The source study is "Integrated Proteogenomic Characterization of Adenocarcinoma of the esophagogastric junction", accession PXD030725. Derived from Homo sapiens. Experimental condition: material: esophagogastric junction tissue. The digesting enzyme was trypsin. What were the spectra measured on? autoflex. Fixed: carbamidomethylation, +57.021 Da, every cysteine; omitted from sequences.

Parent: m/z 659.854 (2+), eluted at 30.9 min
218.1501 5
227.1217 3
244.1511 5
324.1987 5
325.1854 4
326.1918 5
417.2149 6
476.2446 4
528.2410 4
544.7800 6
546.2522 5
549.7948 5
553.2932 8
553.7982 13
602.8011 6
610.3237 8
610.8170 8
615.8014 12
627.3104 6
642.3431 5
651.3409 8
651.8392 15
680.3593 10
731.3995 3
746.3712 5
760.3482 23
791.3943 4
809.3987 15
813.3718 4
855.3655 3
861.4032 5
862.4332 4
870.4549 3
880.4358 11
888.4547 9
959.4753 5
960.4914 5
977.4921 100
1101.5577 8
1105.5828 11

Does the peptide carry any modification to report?
No, there is none to report.

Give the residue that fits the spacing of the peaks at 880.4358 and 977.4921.
Taking the difference yields 97.0563, in agreement with proline (P), residue mass 97.0528.

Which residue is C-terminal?
Lysine (K).

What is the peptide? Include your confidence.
{"VNKPAEFTVDAK": "99%"}

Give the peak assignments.
m/z 977.4921: y9
m/z 809.3987: y7
m/z 1105.5828: y10
m/z 880.4358: y8
m/z 680.3593: y6
m/z 1101.5577: b10
m/z 610.3237: y11 2+
m/z 651.3409: precursor-NH3 2+
m/z 553.2932: y10 2+
m/z 544.7800: y10-NH3 2+
m/z 959.4753: y9-H2O
m/z 324.1987: b3-H2O
m/z 546.2522: int PAEFT
m/z 218.1501: y2
m/z 325.1854: b3-NH3
m/z 791.3943: y7-H2O
m/z 862.4332: y8-H2O

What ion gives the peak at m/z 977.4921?
m/z 977.4921 = y9; the last 9 residues (PAEFTVDAK), charge 1+.